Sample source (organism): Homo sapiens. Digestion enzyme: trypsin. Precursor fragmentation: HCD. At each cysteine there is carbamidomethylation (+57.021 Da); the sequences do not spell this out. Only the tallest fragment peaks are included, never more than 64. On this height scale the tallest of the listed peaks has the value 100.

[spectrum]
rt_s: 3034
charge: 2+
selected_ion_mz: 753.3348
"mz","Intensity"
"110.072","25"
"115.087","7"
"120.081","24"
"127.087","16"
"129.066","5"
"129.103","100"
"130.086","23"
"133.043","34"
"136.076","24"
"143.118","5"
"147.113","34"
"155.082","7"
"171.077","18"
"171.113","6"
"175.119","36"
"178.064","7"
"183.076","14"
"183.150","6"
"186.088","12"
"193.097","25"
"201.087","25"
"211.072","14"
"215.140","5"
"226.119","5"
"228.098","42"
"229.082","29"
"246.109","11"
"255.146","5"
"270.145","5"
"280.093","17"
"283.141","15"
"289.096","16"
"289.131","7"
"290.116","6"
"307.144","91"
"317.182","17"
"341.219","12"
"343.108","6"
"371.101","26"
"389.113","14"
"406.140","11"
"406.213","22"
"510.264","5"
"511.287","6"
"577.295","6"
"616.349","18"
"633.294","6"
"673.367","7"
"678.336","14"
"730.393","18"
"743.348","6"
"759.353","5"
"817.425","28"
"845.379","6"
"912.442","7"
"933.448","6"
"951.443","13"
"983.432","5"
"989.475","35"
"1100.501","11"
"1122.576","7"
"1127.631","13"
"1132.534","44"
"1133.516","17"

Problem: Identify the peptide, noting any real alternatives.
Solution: [+42.0106]-DACKGDSGGPLVCK (high, 90%)

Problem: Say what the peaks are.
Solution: y1 147.113, y2 307.144, y3 406.213, y5 616.349, y6 673.367, y7 730.393, y8 817.425, y10 989.475, b2 229.082, b3 389.113, y1-18 129.103, y1-17 130.086, y2-18 289.131, y2-17 290.116, b2-18 211.072, b3-18 371.101, a2 201.087, Imm-C(cam) 133.043

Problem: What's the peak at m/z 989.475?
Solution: The ion at m/z 989.475 is y10, corresponding to the last 10 residues (GDSGGPLVCK), charge 1+.

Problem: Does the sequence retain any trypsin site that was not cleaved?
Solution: Number missed: 1, directly after K4.